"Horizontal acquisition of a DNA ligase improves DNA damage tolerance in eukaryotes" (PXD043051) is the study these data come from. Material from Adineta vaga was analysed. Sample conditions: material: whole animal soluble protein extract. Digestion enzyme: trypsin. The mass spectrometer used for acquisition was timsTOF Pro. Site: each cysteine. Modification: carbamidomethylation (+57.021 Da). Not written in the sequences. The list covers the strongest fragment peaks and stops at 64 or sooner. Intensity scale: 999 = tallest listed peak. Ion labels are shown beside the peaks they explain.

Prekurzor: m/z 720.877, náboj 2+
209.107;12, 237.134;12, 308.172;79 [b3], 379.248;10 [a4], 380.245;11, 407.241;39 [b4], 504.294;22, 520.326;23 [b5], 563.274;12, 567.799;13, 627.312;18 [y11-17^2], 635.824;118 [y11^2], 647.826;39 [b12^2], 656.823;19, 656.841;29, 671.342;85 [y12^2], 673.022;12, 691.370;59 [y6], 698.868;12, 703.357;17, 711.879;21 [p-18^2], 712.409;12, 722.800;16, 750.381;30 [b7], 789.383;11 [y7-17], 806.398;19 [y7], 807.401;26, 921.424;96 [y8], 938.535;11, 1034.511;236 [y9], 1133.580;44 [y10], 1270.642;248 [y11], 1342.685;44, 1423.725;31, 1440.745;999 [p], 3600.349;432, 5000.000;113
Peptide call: VAHVLDDTETGRK, high
Modified residues: none; Molecular formula: C60H101N19O22; Explained intensity: 72%; Bonds covered: 8 of 12; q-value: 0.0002; Neutral mass: 1439.739 Da